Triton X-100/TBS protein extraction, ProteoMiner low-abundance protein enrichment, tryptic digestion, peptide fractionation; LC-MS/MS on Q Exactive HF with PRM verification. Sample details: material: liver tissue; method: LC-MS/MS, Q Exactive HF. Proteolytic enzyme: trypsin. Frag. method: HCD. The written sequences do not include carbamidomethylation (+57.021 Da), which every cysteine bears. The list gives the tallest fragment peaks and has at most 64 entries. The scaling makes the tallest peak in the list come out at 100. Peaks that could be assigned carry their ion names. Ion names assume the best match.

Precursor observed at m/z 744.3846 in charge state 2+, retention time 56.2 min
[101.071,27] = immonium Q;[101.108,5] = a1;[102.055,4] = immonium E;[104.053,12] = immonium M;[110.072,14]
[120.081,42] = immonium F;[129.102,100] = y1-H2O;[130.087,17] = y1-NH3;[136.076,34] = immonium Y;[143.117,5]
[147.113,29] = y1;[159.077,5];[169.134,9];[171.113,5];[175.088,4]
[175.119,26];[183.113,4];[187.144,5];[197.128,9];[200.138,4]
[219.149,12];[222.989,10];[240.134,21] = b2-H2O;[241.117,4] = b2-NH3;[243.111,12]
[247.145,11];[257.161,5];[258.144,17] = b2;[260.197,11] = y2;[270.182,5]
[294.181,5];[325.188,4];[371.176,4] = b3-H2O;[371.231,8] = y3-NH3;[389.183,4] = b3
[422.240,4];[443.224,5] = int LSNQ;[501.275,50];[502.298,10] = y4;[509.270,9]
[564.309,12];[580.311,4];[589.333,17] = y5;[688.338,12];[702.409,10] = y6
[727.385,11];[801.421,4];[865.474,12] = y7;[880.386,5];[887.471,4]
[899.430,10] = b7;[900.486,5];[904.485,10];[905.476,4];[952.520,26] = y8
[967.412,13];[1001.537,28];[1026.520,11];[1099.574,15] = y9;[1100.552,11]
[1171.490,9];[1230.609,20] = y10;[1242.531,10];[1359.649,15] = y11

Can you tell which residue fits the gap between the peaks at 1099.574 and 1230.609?
The residue matching the gap of 131.035 is methionine (M), residue mass 131.040.

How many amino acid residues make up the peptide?
Residue count: 12.

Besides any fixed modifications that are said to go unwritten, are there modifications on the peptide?
The answer is no.

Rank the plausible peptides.
KEMFSYLSNQIK 99%